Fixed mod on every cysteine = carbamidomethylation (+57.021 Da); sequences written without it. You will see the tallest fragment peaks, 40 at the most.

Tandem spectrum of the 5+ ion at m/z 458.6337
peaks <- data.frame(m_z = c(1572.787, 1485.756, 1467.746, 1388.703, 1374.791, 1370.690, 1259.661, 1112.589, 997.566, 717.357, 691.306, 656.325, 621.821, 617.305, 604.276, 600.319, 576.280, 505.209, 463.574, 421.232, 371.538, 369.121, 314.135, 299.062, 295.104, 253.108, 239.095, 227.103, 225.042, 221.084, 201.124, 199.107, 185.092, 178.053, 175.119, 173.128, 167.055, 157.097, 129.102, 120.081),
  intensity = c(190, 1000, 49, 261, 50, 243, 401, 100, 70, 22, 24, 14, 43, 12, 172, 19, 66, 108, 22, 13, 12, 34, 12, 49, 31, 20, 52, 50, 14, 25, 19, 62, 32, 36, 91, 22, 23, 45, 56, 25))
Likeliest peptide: M(+15.99)KNDVISPEFDENGRPLRR
Est. probability: 0.99
Chemical formula: C96H157N31O32S | Calculated monoisotopic mass: 2288.1332 Da | Backbone bonds with an ion: 9 of 18 | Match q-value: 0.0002 | Protein: tRNA (guanine-N(7)-)-methyltransferase (trmB, P0A8I6) | Measured neutral mass: 2288.132 Da | Residues the ladder does not order: M1-D4, E12-R18
Peak assignments: 175.119 y1, 997.566 y8, 1112.589 y9, 371.538 y9³⁺, 1259.661 y10, 1388.703 y11, 463.574 y11³⁺, 1485.756 y12, 1572.787 y13, 505.209 b4, 253.108 b4²⁺, 604.276 b5, 717.357 b6, 621.821 y10-NH3²⁺, 1370.690 y11-H2O, 1467.746 y12-H2O, 576.280 a5, 157.097 int(SP-CO), 173.128 int(IS-CO), 185.092 int(SP), 199.107 int(PE-CO), 201.124 int(IS), 227.103 int(PE), 314.135 int(SPE), 120.081 imm. F

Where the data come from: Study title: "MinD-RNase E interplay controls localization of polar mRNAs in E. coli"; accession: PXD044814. The material is from Escherichia coli. Sample details: strain: chi1488 (minicell-producing); material: minicells (cell poles); extract: anti-GFP pull-down of MS2-GFP-bound RNA, on-bead tryptic digest. Digested with trypsin. Run on Q Exactive Plus. Where isotope peaks gave a fragment's charge, it was converted to its singly charged m/z.